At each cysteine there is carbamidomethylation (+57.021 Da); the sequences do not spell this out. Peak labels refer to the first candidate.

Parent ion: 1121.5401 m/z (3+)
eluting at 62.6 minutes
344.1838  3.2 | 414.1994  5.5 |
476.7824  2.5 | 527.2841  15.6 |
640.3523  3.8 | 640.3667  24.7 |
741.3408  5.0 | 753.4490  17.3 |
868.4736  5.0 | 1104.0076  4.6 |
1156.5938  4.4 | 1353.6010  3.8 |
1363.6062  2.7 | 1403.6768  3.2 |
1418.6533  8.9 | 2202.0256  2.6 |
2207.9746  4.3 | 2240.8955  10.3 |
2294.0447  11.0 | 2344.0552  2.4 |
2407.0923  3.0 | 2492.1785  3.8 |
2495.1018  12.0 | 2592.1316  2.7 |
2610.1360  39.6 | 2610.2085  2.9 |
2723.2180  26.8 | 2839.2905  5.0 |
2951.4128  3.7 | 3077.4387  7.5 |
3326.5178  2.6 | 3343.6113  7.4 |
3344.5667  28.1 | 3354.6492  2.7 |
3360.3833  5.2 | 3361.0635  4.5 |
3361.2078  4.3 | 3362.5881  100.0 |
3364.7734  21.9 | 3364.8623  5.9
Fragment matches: 3362.5881 -> prec+; 2610.1360 -> y23+; 2723.2180 -> y24+; 640.3667 -> b6+; 753.4490 -> b7+; 527.2841 -> b5+; 2495.1018 -> y22+; 2294.0447 -> y20+; 1418.6533 -> y25++; 3077.4387 -> y27+; 414.1994 -> b4+; 868.4736 -> b8+; 741.3408 -> y7+; 1104.0076 -> y19++; 1156.5938 -> b11+; 1353.6010 -> y24-NH3++; 1403.6768 -> y12+; 2592.1316 -> y23-H2O+
Hits:
- DAVQLLIDSNSPDLEDSFYKELEFGTGGM[Oxidation]R (90%)
Chemical formula: C146H224N36O53S
Precursor mass error: +9.6 ppm
Backbone bonds with an ion: 10 of 29
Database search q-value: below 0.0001
Neutral mass: 3361.598 Da
Stretches of unproven order: D1-V3, S9-N10, P12-F18, Y19-E23, F24-R30

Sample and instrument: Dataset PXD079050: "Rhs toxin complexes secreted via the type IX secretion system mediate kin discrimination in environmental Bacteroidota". Species of origin: Chryseobacterium nematophagum. The sample: material: culture supernatant (secreted proteins); time: overnight culture; extract: TCA precipitation. Proteins were proteolysed with trypsin. The instrument in this experiment was timsTOF HT.